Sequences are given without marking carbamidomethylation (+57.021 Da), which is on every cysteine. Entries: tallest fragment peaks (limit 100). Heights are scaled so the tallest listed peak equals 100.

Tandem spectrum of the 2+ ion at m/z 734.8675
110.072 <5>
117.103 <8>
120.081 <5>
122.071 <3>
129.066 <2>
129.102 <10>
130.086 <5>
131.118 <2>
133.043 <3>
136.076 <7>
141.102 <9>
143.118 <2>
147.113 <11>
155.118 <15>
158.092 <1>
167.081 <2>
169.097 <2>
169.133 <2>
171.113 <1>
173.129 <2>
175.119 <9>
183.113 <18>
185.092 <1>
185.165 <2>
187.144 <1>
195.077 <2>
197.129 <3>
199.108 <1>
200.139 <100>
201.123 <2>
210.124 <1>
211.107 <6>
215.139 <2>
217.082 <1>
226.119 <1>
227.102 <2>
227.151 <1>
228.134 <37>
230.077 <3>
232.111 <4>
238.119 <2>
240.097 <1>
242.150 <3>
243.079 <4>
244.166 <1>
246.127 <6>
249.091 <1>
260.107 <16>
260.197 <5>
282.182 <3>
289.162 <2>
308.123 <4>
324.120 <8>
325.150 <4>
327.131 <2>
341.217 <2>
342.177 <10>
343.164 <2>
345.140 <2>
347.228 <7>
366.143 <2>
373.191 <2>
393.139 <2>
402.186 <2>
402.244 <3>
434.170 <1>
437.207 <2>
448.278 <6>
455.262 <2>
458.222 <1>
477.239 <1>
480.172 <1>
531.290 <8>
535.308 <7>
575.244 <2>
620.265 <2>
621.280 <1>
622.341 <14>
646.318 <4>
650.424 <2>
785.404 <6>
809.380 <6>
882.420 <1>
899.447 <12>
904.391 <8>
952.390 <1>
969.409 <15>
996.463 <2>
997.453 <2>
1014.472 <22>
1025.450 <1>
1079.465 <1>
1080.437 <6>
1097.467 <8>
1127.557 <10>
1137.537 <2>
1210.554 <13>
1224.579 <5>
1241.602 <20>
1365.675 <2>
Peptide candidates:
1. NINLDNYSSTSIK | almost certain, 99%
Bond coverage: 11 of 12
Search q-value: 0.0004
Observed mass: 1467.720 Da
Ion assignments: 129.102 is y1-H2O | 130.086 is y1-NH3 | 136.076 is imm. Y | 147.113 is y1 | 173.129 is SI-CO internal | 183.113 is SI-H2O internal | 200.139 is a2 | 201.123 is SI internal | 210.124 is b2-H2O | 211.107 is b2-NH3 | 228.134 is b2 | 230.077 is DN internal | 260.197 is y2 | 325.150 is b3-NH3 | 341.217 is INL internal | 342.177 is b3 | 343.164 is NLD internal | 347.228 is y3 | 393.139 is DNY internal | 448.278 is y4 | 455.262 is b4 | 480.172 is DNYS internal | 535.308 is y5 | 622.341 is y6 | 785.404 is y7 | 882.420 is y8-NH3 | 899.447 is y8 | 996.463 is y9-H2O | 997.453 is y9-NH3 | 1014.472 is y9 | 1127.557 is y10 | 1224.579 is y11-NH3 | 1241.602 is y11

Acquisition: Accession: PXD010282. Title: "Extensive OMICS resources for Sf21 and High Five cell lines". The study's record names Spodoptera frugiperda and Trichoplusia ni. Recorded for this sample: strain: Sf21; material: cells; extract: tryptic peptides, high pH reversed-phase prefractionated; method: MaxQuant Andromeda peak list, HCD FTMS. The sample was digested using trypsin. The peak lists were processed by MaxQuant, which moves fragments of known charge to their 1+ m/z.